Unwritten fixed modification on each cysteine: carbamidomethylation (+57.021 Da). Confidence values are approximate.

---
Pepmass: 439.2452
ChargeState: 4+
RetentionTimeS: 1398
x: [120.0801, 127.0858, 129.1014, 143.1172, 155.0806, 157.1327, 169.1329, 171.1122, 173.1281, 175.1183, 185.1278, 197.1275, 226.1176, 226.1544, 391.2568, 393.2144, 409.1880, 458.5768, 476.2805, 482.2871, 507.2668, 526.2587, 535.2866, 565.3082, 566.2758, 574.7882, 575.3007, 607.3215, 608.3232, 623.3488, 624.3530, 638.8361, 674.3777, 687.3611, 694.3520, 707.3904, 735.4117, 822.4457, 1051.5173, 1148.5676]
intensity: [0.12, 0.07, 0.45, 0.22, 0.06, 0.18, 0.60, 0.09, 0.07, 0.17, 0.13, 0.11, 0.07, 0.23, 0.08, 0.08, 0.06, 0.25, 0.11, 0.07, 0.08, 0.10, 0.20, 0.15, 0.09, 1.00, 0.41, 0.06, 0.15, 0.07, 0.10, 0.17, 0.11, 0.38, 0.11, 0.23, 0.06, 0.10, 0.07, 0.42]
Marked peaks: y1 +R = 175.1183 | y4 +FKD = 565.3082 | y5 +E = 694.3520 | y6 +K = 822.4457 | y8 +ND = 1051.5173 | y8++ = 526.2587 | y9 +P = 1148.5676 | y9++ = 574.7882 | y10++ +K = 638.8361 | y11++ +P = 687.3611 | y11+++ = 458.5768 | y13++++ +PV = 393.2144 | b2 +LA = 185.1278 | y9-NH3++ = 566.2758 | a2 = 157.1327 | int. PV-CO = 169.1329 | int. PV = 197.1275 | int. PK = 226.1544 | imm F = 120.0801
Possible identities:
1) LAPVPKPNDKEFKDR (99%)
PTMs: none | Bonds covered: 9 of 14 | Protein: Brf1p family coiled coil protein (TGME49_232440, A0A125YMJ4) | Organism: Toxoplasma gondii | Measured neutral mass: 1752.952 Da

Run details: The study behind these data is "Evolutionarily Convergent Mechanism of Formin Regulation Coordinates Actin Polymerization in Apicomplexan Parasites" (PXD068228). The biological material was derived from Toxoplasma gondii ME49. Recorded for this sample: strain: ME49; extract: in-gel tryptic digest. Digestion enzyme: trypsin. Data were collected on Orbitrap Eclipse.